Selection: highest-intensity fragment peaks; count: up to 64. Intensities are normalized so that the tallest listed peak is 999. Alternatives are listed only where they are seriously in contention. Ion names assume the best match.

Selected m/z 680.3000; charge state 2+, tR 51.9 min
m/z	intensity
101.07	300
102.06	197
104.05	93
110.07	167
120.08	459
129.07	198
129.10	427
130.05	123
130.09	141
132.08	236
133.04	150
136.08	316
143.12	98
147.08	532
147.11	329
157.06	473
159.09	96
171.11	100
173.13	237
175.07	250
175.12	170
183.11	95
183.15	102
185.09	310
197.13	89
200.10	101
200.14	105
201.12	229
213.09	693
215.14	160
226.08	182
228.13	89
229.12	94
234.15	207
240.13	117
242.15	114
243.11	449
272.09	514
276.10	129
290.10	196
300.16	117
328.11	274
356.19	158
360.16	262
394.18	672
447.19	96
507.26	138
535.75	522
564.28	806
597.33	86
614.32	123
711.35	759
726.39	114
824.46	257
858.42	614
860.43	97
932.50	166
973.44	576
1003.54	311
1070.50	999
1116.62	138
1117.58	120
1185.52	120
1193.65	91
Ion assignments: 147.11 = y1 | 234.15 = y2 | 394.18 = y3 | 507.26 = y4 | 564.28 = y5 | 711.35 = y6 | 858.42 = y7 | 973.44 = y8 | 1070.50 = y9 | 535.75 = y9++ | 1185.52 = y10 | 175.07 = b2 | 290.10 = b3 | 129.10 = y1-H2O | 130.09 = y1-NH3 | 157.06 = b2-H2O | 272.09 = b3-H2O | 147.08 = a2 | 143.12 = GI-CO internal | 171.11 = GI internal | 185.09 = DP-CO internal | 213.09 = DP internal | 328.11 = DPD internal | 360.16 = PDF internal | 120.08 = imm. F | 133.04 = imm. C(cam)
Candidates, best first: {"SSDPDFFGIC(cam)SK": "firm"}
Modifications: carbamidomethylation on C10; Formula: C59H86N14O21S; Precursor error: +3.1 ppm; Share of listed intensity explained: 64%; Backbone bonds with an ion: 10 of 11; Protein match: Zyxin (LOC116286839, A0A6P8H1K7); Precursor neutral mass: 1358.585 Da; Termini: one end was not made by the enzyme; Order not shown by the fragments: none

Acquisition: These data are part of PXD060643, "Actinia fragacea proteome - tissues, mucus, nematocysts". Biological source: Actinia fragacea. Sample conditions: extract: SDT buffer protein extract, trypsin digest. Enzyme used for proteolysis: trypsin. Recorded with HCD fragmentation (instrument: Q Exactive HF).